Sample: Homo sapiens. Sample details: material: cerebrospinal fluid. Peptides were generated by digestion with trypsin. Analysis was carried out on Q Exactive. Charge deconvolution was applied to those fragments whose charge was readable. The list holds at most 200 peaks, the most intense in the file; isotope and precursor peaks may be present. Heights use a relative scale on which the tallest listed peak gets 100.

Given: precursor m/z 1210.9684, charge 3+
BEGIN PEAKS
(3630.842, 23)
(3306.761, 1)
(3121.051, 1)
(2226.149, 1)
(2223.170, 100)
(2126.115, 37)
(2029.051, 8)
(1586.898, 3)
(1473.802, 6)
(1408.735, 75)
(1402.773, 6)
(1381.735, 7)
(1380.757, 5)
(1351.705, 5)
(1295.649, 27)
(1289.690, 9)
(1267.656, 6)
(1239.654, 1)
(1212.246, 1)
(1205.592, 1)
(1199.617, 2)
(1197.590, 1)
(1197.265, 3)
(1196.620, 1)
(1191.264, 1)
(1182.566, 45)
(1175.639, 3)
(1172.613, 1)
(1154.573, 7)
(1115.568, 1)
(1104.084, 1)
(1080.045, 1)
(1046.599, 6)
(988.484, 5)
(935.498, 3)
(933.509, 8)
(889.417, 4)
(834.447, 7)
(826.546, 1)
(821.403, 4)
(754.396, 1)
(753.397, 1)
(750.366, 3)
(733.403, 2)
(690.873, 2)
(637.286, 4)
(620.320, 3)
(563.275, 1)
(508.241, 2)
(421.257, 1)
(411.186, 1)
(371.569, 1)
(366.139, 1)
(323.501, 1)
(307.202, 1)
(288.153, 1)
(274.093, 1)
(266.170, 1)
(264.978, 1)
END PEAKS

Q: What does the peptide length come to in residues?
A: Number of residues: 32.

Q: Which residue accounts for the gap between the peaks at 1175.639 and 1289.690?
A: The match is asparagine (N): gap 114.051, residue mass 114.043.

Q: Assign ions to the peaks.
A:
620.320	y_5
733.403	y_6
834.447	y_7
1046.599	y_9
1175.639	y_10
1289.690	y_11
1402.773	y_12
1473.802	y_13
1586.898	y_14
2029.051	y_18
2126.115	y_19
2223.170	y_20
889.417	b_8
988.484	b_9
1182.566	b_10
1295.649	b_11
1408.735	b_12
753.397	b_13^2
1154.573	a_10
1267.656	a_11
411.186	int. PPSE
421.257	int. H(cam)LL
508.241	int. PPPSE
637.286	int. PPPSEE

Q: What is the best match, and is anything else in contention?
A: SGNTFRPEVH(cam)LLPPPSEELALNELVTLTC(cam)LAR
Est. probability: 90%

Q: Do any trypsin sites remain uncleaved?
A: None were missed.

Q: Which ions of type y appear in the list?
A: y5, y6, y7, y9, y10, y11, y12, y13, y14, y18, y19 and y20.

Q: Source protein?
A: Immunoglobulin alpha-2 heavy chain (P0DOX2), residues 324 to 355; number of other genes with the same peptide: 2.

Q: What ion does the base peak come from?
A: Ion y_20 is the peak at m/z 2223.170: the last 20 residues (PPPSEELALNELVTLTCLAR), charge 1+.